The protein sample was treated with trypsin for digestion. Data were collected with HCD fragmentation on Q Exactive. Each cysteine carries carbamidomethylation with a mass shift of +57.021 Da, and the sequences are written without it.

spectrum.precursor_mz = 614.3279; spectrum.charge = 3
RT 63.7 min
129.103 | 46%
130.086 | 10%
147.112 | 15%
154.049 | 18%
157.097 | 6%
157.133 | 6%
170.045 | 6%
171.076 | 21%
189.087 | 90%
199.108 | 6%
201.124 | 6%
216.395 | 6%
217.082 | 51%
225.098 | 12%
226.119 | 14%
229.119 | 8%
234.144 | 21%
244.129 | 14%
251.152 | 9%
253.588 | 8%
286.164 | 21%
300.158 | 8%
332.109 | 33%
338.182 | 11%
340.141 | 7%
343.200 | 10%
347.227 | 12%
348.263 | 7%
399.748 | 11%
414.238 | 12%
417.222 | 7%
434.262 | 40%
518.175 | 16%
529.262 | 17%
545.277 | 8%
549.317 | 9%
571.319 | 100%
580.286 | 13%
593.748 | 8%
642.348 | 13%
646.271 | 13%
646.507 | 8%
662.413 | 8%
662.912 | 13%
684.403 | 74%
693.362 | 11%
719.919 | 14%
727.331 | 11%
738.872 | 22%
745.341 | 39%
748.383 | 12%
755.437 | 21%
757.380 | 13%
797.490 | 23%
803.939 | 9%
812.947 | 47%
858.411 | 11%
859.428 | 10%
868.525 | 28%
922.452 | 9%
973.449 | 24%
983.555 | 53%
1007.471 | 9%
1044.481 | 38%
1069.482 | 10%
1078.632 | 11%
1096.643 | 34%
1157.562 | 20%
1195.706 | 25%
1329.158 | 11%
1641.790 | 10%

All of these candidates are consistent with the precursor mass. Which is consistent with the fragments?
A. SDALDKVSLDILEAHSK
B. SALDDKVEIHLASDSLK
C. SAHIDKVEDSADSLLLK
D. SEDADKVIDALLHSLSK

Select D (SEDADKVIDALLHSLSK). Matched b and y ions: 2 for A, 4 for B, 1 for C and 25 for D.

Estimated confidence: 0.99
Ion assignments: 129.103 -> y1-H2O | 130.086 -> y1-NH3 | 147.112 -> y1 | 189.087 -> a2 | 201.124 -> int. SL | 217.082 -> b2 | 225.098 -> int. HS | 229.119 -> int. ID | 234.144 -> y2 | 244.129 -> int. DK | 251.152 -> int. LH | 286.164 -> y5²⁺ | 300.158 -> int. IDA | 332.109 -> b3 | 338.182 -> int. LHS | 343.200 -> int. DKV | 347.227 -> y3 | 414.238 -> int. ADKV | 434.262 -> y4 | 518.175 -> b5 | 571.319 -> y5 | 646.271 -> b6 | 662.413 -> y12²⁺ | 662.912 -> y12²⁺ 13C | 684.403 -> y6 | 719.919 -> y13²⁺ | 727.331 -> b7-H2O | 738.872 -> b14-H2O²⁺ | 745.341 -> b7 | 755.437 -> y14²⁺ | 797.490 -> y7 | 803.939 -> y15-H2O²⁺ | 812.947 -> y15²⁺ | 858.411 -> b8 | 868.525 -> y8 | 973.449 -> b9 | 983.555 -> y9 | 1044.481 -> b10 | 1078.632 -> y10-H2O | 1096.643 -> y10 | 1157.562 -> b11 | 1195.706 -> y11